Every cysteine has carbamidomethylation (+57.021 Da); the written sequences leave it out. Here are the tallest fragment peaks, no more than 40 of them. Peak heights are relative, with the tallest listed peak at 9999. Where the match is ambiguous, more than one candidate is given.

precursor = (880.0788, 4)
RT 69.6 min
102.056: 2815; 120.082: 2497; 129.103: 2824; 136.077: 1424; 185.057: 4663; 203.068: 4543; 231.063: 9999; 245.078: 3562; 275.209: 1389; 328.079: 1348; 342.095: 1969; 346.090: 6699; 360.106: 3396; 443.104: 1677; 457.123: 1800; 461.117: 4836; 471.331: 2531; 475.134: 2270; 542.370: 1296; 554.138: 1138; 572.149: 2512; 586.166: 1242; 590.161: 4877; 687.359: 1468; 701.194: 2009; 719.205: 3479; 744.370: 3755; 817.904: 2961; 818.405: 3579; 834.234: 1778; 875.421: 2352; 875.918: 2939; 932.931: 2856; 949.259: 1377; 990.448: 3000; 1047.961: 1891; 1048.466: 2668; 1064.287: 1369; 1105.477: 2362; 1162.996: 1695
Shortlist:
1. DDDDEEDDDEDDDDDDFDDEEAEEKAPVKK: 0.99
Elemental formula: C138H197N33O75
Explained intensity: 90%
Measured neutral mass: 3516.286 Da
Fragment annotation:
102.056: Imm-E
120.082: Imm-F
129.103: y1-18
203.068: a2
231.063: b2
245.078: DE internal
275.209: y2
328.079: b3-18
342.095: DDE-18 internal
346.090: b3
360.106: DDE internal
443.104: b4-18
461.117: b4
471.331: y4
475.134: DDDE internal
542.370: y5
572.149: b5-18
590.161: b5
701.194: b6-18
719.205: b6
744.370: y13(2+)
817.904: y14(2+)
818.405: y14(2+) M+1
834.234: b7
875.421: y15(2+)
875.918: y15(2+) M+1
932.931: y16(2+)
949.259: b8
990.448: y17(2+)
1047.961: y18(2+)
1048.466: y18(2+) M+1
1064.287: b9
1105.477: y19(2+)
1162.996: y20(2+)

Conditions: Sampled organism(s): Homo sapiens. Sample details: strain: HMEC; material: cell line. Method used for fragmentation: HCD.